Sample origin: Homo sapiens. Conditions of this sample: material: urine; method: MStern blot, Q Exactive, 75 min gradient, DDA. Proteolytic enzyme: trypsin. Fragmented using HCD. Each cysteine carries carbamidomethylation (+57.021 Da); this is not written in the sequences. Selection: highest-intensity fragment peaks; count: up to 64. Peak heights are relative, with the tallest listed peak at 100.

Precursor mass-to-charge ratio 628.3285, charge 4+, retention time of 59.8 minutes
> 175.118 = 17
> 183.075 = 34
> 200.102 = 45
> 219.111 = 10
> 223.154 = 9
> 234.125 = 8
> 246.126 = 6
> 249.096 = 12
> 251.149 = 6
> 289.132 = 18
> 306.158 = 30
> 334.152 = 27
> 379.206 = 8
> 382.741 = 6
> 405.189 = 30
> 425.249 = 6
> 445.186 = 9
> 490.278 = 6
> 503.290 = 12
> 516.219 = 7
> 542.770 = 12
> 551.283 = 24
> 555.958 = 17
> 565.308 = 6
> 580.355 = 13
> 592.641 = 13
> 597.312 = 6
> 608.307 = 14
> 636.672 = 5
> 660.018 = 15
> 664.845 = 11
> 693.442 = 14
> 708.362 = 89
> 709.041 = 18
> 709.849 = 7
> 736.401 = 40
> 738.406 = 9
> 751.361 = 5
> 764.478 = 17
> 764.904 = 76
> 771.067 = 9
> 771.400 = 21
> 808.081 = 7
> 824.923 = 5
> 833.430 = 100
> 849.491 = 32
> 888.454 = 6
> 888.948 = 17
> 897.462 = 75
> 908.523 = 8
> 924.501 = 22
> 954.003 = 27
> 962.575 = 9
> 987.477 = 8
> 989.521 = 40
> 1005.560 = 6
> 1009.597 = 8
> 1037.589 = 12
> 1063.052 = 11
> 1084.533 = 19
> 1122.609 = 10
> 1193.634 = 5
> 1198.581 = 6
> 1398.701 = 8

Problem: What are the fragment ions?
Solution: 175.118 y(1) +R, 306.158 y(2) +M, 490.278 y(4) +IA, 751.361 y(6) +CT, 551.283 y(9)++ +PPR, 608.307 y(10)++ +N, 664.845 y(11)++ +L, 708.362 y(12)++ +S, 764.904 y(13)++ +I, 833.430 y(14)++ +H, 555.958 y(14)+++, 897.462 y(15)++ +Q, 954.003 y(16)++ +I, 989.521 y(17)++ +A, 660.018 y(17)+++, 1063.052 y(18)++ +F, 709.041 y(18)+++, 771.067 y(19)+++ +W, 200.102 b(2) +AQ, 289.132 y(2)-NH3, 987.477 y(8)-NH3, 1084.533 y(9)-NH3, 542.770 y(9)-NH3++, 1198.581 y(10)-NH3, 1398.701 y(12)-NH3, 824.923 y(14)-NH3++, 888.454 y(15)-H2O++, 888.948 y(15)-NH3++, 183.075 b(2)-NH3, 516.219 b(4)-NH3, 219.111 internal FA, 223.154 internal HI-CO, 251.149 internal HI, 334.152 internal WF, 379.206 internal IQH, 405.189 internal WFA, 771.400 y(19)+++ M+1

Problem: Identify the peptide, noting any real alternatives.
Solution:
* AQWFAIQHISLNPPRCTIAMR (prob. 99%)